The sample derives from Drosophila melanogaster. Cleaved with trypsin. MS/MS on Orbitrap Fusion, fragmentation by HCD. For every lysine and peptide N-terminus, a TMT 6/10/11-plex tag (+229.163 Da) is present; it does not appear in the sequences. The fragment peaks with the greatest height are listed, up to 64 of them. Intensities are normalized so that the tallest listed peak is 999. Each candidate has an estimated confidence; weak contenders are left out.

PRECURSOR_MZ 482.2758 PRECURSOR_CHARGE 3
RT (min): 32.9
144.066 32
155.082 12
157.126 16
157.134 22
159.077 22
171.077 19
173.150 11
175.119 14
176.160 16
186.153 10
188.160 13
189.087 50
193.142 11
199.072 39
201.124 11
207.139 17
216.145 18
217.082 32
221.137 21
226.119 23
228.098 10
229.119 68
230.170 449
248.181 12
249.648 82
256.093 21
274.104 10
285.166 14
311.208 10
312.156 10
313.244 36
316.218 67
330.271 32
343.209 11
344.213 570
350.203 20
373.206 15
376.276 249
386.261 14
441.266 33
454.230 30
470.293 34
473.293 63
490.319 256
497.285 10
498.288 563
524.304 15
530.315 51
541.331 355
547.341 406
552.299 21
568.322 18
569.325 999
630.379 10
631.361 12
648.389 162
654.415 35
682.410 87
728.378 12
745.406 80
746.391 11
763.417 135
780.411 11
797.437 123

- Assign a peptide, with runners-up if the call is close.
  {"NPGAIDTGNK": "99%"}

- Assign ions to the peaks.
  376.276 -> y1; 490.319 -> y2; 547.341 -> y3; 648.389 -> y4; 763.417 -> y5; 344.213 -> b1; 441.266 -> b2; 498.288 -> b3; 569.325 -> b4; 682.410 -> b5; 797.437 -> b6; 473.293 -> y2-17; 530.315 -> y3-17; 630.379 -> y4-18; 631.361 -> y4-17; 745.406 -> y5-18; 746.391 -> y5-17; 373.206 -> y5-18^2+; 552.299 -> b4-17; 780.411 -> b6-17; 316.218 -> a1; 470.293 -> a3; 541.331 -> a4; 654.415 -> a5; 155.082 -> internal-PG; 159.077 -> internal-TG; 189.087 -> internal-DT-28; 199.072 -> internal-DT-18; 201.124 -> internal-ID-28; 217.082 -> internal-DT; 226.119 -> internal-PGA; 229.119 -> internal-ID; 256.093 -> internal-DTG-18; 274.104 -> internal-DTG; 454.230 -> internal-PGAID; 230.170 -> whole tag

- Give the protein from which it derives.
  LD30822p (Dmel\CG6293, Q9VH02), residues 475 to 484.

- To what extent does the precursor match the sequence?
  The expected m/z is 482.2769, making the error -2.2 ppm.